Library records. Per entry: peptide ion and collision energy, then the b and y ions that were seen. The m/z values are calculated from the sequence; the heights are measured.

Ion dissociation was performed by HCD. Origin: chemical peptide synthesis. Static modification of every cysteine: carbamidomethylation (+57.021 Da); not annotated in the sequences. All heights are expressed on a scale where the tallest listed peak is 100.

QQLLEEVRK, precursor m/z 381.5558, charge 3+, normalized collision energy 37
660.367 [100] "y5"
531.325 [84] "y4"
402.282 [70] "y3"
147.113 [64] "y1"
773.452 [29] "y6"
303.214 [24] "y2"
370.208 [13] "b3"
257.124 [12] "b2"
201.645 [6] "y3++"

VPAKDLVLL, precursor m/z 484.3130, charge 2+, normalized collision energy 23
434.779 [100] "y8++"
723.440 [41] "b7"
418.766 [35] "b8++"
245.186 [32] "y2"
836.524 [22] "b8"
132.102 [21] "y1"
868.550 [10] "y8"
771.497 [9] "y7"
624.372 [8] "b6"
362.224 [7] "b7++"
197.128 [6] "b2"
396.261 [3] "b4"
700.460 [1] "y6"
268.166 [1] "b3"
312.689 [1] "b6++"
344.254 [1] "y3"
511.287 [1] "b5"
457.338 [1] "y4"
572.365 [1] "y5"

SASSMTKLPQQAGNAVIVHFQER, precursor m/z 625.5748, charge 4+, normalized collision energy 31
159.076 [100] "b2"
847.442 [84] "y15++"
716.347 [57] "y5"
815.416 [50] "y6"
928.500 [48] "y7"
579.289 [39] "y4"
670.857 [36] "y12++"
635.339 [33] "y11++"
679.373 [32] "y18+++"
781.074 [30] "y21+++"
565.297 [29] "y15+++"
752.064 [25] "y20+++"
903.984 [21] "y16++"
358.677 [20] "y5++"
514.288 [19] "y8++"
734.886 [18] "y13++"
246.108 [18] "b3"
806.408 [18] "b8"
175.119 [17] "y1"
645.690 [17] "y17+++"
580.292 [16] "b11++"
408.212 [15] "y6++"
1027.568 [13] "y8"
464.754 [12] "y7++"
1269.670 [11] "y11"
606.828 [11] "y10++"
775.727 [11] "b22+++"
432.220 [10] "y3"
723.053 [10] "y19+++"
549.806 [8] "y9++"
1340.707 [7] "y12"
1098.605 [6] "y9"
602.992 [6] "y16+++"
615.811 [6] "b12++"
464.181 [5] "b5"
304.162 [4] "y2"

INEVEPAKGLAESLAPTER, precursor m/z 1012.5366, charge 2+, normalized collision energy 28
720.396 [100] "y14++"
1439.785 [79] "y14"
1143.600 [66] "y11"
502.262 [48] "y4"
357.177 [45] "b3"
834.452 [33] "y16++"
784.918 [30] "y15++"
585.288 [28] "b5"
973.495 [26] "y9"
456.245 [24] "b4"
573.299 [22] "y5"
898.973 [20] "y17++"
773.415 [19] "y7"
955.995 [16] "y18++"
175.119 [15] "y1"
1568.828 [14] "y15"
228.134 [14] "b2"
1271.695 [13] "y12"
902.458 [12] "y8"
1051.578 [12] "b10"
1086.579 [10] "y10"
753.378 [10] "b7"
1522.811 [9] "b15"
636.351 [8] "y12++"
881.473 [7] "b8"
1251.658 [7] "b12"
686.383 [6] "y6"
1451.774 [4] "b14"
1122.615 [4] "b11"
1342.733 [3] "y13"

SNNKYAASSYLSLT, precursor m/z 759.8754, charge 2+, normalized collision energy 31
923.422 [100] "b9"
233.150 [100] "y2"
1086.485 [89] "b10"
749.358 [74] "b7"
678.321 [70] "b6"
607.283 [55] "b5"
202.082 [46] "b2"
836.390 [43] "b8"
1199.569 [35] "b11"
643.804 [35] "b12++"
1286.601 [35] "b12"
120.066 [26] "y1"
320.182 [23] "y3"
462.215 [21] "b9++"
316.125 [18] "b3"
543.746 [15] "b10++"
600.288 [13] "b11++"
433.266 [11] "y4"
375.182 [10] "b7++"
418.698 [9] "b8++"
596.329 [4] "y5"